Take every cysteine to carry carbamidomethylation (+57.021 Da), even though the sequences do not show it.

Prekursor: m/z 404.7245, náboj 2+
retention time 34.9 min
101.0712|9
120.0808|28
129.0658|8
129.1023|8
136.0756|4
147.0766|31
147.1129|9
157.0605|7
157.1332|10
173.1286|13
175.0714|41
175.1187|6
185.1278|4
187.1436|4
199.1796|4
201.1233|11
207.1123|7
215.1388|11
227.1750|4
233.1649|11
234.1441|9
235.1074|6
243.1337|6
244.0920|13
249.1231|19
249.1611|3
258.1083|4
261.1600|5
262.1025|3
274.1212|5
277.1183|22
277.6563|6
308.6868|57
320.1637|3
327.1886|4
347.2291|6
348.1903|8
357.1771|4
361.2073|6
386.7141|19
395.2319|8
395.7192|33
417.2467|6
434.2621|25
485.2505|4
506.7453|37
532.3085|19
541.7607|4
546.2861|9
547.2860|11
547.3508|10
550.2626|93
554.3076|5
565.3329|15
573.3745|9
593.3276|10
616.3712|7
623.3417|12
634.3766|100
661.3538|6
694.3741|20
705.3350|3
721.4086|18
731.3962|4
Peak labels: 129.1023 = y1-H2O; 147.0766 = a2; 147.1129 = y1; 157.0605 = b2-H2O; 173.1286 = internal SL-CO; 175.0714 = b2; 201.1233 = internal SL; 234.1441 = y2; 244.0920 = b3-H2O; 262.1025 = b3; 308.6868 = y6-H2O²⁺; 347.2291 = y3; 357.1771 = b4-H2O; 361.2073 = y7²⁺; 395.7192 = parent-H2O²⁺; 434.2621 = y4; 547.3508 = y5; 616.3712 = y6-H2O; 634.3766 = y6; 721.4086 = y7
Call: SSSLSLSK (99%)
Modifications: none; Theoretical neutral mass: 807.4338 Da; Share of listed intensity explained: 46%; Bonds covered: 7 of 7

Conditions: Sample conditions: run type: standard. Fragmentation = HCD. Origin: chemical peptide synthesis.